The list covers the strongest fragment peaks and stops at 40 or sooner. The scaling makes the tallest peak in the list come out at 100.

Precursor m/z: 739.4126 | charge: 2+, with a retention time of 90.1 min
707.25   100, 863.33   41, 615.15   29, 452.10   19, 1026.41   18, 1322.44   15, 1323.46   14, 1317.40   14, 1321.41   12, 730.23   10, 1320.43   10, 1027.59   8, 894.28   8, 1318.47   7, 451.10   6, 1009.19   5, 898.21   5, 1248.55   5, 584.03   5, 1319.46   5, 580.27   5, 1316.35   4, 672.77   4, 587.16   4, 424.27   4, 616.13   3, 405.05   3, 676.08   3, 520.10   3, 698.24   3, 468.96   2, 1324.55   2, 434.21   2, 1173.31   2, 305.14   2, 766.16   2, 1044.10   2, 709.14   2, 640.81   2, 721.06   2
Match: (tmtpro)-FYPGEEK(tmtpro)
Confidence: 0.99
PTMs: a TMTpro tag on the N-terminus and a TMTpro tag on K7; Calculated mass: 1476.8110 Da; Precursor mass error: -0.2 ppm; Explained intensity: 39%; Observed mass: 1476.811 Da; Order not shown by the fragments: P3-E5
Labelled peaks:
- y1, 451.10
- y2, 580.27
- y5, 863.33
- y6, 1026.41
- b1, 452.10
- b2, 615.15
- b5, 898.21
- y1-NH3, 434.21
- a1, 424.27
- a2, 587.16
- precursor-H2O^2, 730.23
- b2 isotope, 616.13
- y6 isotope, 1027.59

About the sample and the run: Organism(s): Bacillus phage SPO1. Experimental condition: material: phage-infected cell lysate; extract: soluble protein after heat treatment (PISA); multiplexed conditions: buffer control, 3′3′-cGAMP 200 µM, 3′3′-cGG 200 µM; heat gradient 48–58 °C. The protease here was trypsin. The spectra come from Orbitrap Eclipse, and fragmentation was by CID. MS2 resolution: low (0.5 m/z tolerance).